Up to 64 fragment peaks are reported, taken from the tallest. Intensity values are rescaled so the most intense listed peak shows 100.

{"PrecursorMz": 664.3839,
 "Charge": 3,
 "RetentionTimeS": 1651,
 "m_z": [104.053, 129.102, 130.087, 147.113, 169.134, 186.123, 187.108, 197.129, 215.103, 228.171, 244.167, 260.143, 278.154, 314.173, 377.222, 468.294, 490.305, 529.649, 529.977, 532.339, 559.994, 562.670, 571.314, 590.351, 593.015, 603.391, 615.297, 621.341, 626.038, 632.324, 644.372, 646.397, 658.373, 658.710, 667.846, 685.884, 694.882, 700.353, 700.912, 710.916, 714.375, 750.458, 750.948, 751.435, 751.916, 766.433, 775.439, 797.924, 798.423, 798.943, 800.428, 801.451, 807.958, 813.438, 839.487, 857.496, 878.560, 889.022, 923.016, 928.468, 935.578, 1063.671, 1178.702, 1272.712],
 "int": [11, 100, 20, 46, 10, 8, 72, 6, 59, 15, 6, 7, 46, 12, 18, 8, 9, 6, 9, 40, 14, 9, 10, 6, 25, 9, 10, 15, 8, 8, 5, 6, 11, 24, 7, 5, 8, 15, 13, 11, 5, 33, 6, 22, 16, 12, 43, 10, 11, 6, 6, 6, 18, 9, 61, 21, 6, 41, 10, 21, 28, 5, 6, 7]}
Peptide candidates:
* DVVKEEIDKGKFIIVMK | 99%
Mods: none
Molecular formula: C91H155N21O26S
Monoisotopic mass: 1990.1173 Da
Share of listed intensity explained: 83%
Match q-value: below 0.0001
Protein match: F420-dependent formate dehydrogenase 1 subunit beta (fdhB1, Q6LXQ2)
Organism: Methanococcus maripaludis
Stretches of unproven order: none
Annotation: 104.053 = M immonium, 129.102 = y1-H2O, 130.087 = y1-NH3, 147.113 = y1, 186.123 = KG internal, 187.108 = a2, 215.103 = b2, 228.171 = VK internal, 260.143 = y2-H2O, 278.154 = y2, 314.173 = b3, 377.222 = y3, 468.294 = y8²⁺, 490.305 = y4, 532.339 = y9²⁺, 559.994 = y14³⁺, 571.314 = b5, 593.015 = y15³⁺, 603.391 = y5, 621.341 = b11²⁺, 626.038 = y16³⁺, 646.397 = y11²⁺, 658.373 = precursor-H2O³⁺, 658.710 = precursor-NH3³⁺, 694.882 = b12²⁺, 700.353 = b6, 710.916 = y12²⁺, 750.458 = y6, 766.433 = y13-H2O²⁺, 775.439 = y13²⁺, 807.958 = b14²⁺, 813.438 = b7, 839.487 = y14²⁺, 857.496 = b15²⁺, 878.560 = y7, 889.022 = y15²⁺, 923.016 = b16²⁺, 928.468 = b8, 935.578 = y8, 1063.671 = y9, 1178.702 = y10

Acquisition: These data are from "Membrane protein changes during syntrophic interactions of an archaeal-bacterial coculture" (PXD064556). The study's record names Nitratidesulfovibrio vulgaris str. Hildenborough and Methanococcus maripaludis S2. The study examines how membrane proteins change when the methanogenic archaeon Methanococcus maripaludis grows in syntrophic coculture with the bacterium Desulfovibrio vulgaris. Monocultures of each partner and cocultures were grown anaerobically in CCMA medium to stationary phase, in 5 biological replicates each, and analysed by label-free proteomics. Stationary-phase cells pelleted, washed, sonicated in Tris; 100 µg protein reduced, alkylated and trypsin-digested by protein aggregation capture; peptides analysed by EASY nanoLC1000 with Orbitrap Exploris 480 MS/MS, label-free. Recorded for this sample: treatment: monoculture; material: whole cells; medium: CCMA medium, anaerobic, 37 °C; time: stationary phase. Protease used: trypsin. The peptide ions were fragmented by HCD; the mass spectrometer was Orbitrap Exploris 480.